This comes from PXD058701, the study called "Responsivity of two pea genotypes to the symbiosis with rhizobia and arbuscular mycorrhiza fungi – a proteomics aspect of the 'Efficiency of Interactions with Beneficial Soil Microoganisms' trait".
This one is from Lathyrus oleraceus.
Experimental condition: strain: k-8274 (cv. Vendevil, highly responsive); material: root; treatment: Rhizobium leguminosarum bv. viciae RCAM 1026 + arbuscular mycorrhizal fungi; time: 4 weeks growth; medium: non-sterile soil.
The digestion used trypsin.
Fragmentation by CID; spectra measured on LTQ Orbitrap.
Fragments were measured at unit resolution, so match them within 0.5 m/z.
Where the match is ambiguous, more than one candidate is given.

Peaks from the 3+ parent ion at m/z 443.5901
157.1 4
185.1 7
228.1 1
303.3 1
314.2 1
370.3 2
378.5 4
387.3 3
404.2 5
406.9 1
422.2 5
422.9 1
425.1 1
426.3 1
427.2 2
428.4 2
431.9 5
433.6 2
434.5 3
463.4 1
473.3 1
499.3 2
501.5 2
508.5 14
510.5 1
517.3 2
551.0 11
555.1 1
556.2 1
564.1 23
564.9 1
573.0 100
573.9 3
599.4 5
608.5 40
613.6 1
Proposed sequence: LAEIEQKLTQR, near certain
Modified residues: none | Calculated mass: 1327.7460 Da | Error: +1.9 ppm | Explained intensity: 75% | Backbone bonds with an ion: 5 of 10 | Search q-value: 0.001 | Observed mass: 1327.748 Da
Peak assignments:
404.2	y3
517.3	y4
508.5	y8²⁺
573.0	y9²⁺
608.5	y10²⁺
185.1	b2
564.1	y9-H2O²⁺
599.4	y10-H2O²⁺